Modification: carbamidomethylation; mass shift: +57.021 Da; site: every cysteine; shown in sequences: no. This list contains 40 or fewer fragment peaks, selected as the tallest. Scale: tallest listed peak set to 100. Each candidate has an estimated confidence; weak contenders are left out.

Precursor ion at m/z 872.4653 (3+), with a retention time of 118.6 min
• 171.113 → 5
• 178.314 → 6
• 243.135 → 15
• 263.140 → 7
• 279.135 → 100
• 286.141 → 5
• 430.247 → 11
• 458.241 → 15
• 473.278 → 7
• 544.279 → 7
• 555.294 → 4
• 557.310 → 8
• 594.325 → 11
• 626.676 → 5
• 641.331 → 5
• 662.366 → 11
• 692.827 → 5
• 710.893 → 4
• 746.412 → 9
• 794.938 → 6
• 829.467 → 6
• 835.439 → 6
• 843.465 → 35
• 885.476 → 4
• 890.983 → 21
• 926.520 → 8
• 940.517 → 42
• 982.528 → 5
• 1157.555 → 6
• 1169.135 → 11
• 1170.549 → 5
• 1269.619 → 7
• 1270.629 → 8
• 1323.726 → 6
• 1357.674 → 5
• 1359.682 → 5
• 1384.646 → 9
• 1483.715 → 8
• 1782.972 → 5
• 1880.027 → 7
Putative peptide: GPGFVPPPPPPPYGPGRIPPPPPAPY (90%)
Calculated mass: 2614.3737 Da
Share of listed intensity explained: 43%
Bonds covered: 8 of 25
Protein: Submaxillary gland androgen-regulated protein 3B (SMR3B, P02814)
Taxon: Homo sapiens
Observed mass: 2614.374 Da
Residues whose order the peaks leave open: G1-V5, P10-I18, P22-A24, P25-Y26
Peak identities: 279.135 -> y2, 890.983 -> b18(2+), 458.241 -> b5, 1169.135 -> b24(2+), 430.247 -> a5, 557.310 -> internal-PPPPPA, 544.279 -> y5, 835.439 -> y8, 982.528 -> y19(2+), 641.331 -> y6, 555.294 -> b6, 885.476 -> y17(2+)
Probable second peptide in the scan: VADTSLTDMHVVDVEL/2 at m/z 872.43, with 171.113 -> b2, 286.141 -> b3, 1157.555 -> y10, 1170.549 -> b11, 1269.619 -> b12, 1357.674 -> y12, 1384.646 -> b13, 1483.715 -> b14

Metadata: Source species: Homo sapiens. The sample: method: Orbitrap Fusion Lumos, chymotrypsin digest, EThcD. Digestion enzyme: chymotrypsin. The fragments were produced by HCD.